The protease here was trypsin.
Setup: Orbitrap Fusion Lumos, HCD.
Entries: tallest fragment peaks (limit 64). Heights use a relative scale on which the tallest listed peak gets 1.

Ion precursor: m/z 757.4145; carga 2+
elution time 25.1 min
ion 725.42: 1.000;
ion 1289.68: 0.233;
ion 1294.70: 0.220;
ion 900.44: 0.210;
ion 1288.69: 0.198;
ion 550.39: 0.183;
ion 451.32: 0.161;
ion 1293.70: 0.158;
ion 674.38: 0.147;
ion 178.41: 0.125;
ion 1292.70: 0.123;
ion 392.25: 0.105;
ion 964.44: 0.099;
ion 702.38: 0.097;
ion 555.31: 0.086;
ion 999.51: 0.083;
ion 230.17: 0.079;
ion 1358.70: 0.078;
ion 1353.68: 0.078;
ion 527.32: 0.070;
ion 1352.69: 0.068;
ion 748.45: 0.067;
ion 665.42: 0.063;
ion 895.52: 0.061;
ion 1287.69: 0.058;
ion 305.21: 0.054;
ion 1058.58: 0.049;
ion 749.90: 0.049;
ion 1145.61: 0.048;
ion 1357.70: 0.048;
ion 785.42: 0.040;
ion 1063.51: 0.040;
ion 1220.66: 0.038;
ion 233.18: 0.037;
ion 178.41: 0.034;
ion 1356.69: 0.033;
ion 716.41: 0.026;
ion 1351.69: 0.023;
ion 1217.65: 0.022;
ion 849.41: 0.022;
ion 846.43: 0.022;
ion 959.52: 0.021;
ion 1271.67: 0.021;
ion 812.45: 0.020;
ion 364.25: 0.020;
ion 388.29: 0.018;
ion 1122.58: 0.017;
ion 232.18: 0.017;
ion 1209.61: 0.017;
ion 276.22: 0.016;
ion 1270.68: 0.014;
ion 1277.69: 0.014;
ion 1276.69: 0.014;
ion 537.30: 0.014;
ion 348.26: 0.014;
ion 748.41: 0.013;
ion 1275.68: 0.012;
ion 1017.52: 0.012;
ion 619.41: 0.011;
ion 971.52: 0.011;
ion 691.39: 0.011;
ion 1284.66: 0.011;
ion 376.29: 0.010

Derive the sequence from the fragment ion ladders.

The precursor ion at m/z 757.4145 carries charge 2+, so its neutral mass is 1512.814 Da.

y series, read from the C-terminus, starting from water plus a proton (19.018):
y1 451.32: +432.30 = K(+304.21)
y2 550.39: +99.07 = V
y3 665.42: +115.03 = D
y4 812.45: +147.03 = M(+15.99)
y5 959.52: +147.07 = F
y6 1122.58: +163.06 = Y
The last y ion falls 391.24 short of MH+, which corresponds to S with the terminal +304.21

b ions: N-terminus first, starting mass one proton (1.007):
b1 392.25: +391.24 = S with the terminal +304.21
b2 555.31: +163.06 = Y
b3 702.38: +147.07 = F
b4 849.41: +147.03 = M(+15.99)
b5 964.44: +115.03 = D
b6 1063.51: +99.07 = V
Remainder from the last b ion to MH+ minus water: 432.30 = K(+304.21)

Result: [TMTpro]-SYFM[Oxidation]DVK[TMTpro], 1512.814 Da (calculated).

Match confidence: 99%
Fragment ions:
m/z 305.21: cleaved tag
m/z 364.25: a(1)
m/z 392.25: b(1)
m/z 451.32: y(1)
m/z 527.32: a(2)
m/z 537.30: b(2)-18
m/z 550.39: y(2)
m/z 555.31: b(2)
m/z 665.42: y(3)
m/z 674.38: a(3)
m/z 702.38: b(3)
m/z 725.42: precursor-64(2+)
m/z 748.41: precursor-18(2+)
m/z 748.45: y(4)-64
m/z 785.42: b(4)-64
m/z 812.45: y(4)
m/z 849.41: b(4)
m/z 895.52: y(5)-64
m/z 900.44: b(5)-64
m/z 959.52: y(5)
m/z 964.44: b(5)
m/z 999.51: b(6)-64
m/z 1058.58: y(6)-64
m/z 1063.51: b(6)
m/z 1122.58: y(6)